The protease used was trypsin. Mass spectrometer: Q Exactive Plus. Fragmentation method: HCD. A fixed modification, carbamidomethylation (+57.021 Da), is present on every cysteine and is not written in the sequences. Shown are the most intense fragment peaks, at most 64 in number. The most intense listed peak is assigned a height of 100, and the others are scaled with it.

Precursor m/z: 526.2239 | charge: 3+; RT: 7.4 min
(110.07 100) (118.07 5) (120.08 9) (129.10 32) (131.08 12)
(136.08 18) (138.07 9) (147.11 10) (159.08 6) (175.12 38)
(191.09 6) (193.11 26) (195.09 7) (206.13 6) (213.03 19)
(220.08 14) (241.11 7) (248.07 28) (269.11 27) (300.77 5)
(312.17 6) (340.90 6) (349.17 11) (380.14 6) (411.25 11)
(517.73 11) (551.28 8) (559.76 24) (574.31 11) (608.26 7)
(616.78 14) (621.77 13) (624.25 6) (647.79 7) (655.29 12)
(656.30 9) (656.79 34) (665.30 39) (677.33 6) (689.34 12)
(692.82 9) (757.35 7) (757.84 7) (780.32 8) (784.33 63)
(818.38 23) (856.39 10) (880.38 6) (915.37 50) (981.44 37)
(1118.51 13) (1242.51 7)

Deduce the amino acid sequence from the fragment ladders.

Taking the precursor at m/z 526.2239 with its charge of 3+, we get a neutral mass of 1575.650 Da.

y-ion ladder, read starting at the C-terminus, from H2O plus a proton (19.018):
y1 175.12: +156.10 = R
y2 312.17: +137.05 = H
y3 411.25: +99.08 = V
y4 574.31: +163.06 = Y
y5 689.34: +115.03 = D
y6 818.38: +129.04 = E
y7 981.44: +163.06 = Y
y8 1118.51: +137.07 = H
Last y ion to MH+: 458.15 = a gap, left open

Result: [gap 458.15]HYEDYVHR, incomplete where a mass is shown.

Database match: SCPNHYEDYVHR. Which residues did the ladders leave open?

Gap 458.15 -> SC(cam)PN (458.158)
Calculated mass 1575.652 Da; observed 1575.650 Da.

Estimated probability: 0.99
Matched peaks:
* 110.07 = immonium H
* 665.30 = y10^2
* 175.12 = y1
* 981.44 = y7
* 656.79 = y10-NH3^2
* 248.07 = b2
* 559.76 = y8^2
* 818.38 = y6
* 136.08 = immonium Y
* 220.08 = a2
* 616.78 = y9^2
* 1118.51 = y8
* 689.34 = y5
* 574.31 = y4
* 411.25 = y3
* 656.30 = y10-H2O^2
* 608.26 = y9-NH3^2
* 312.17 = y2
* 624.25 = b10-H2O^2
* 206.13 = y3^2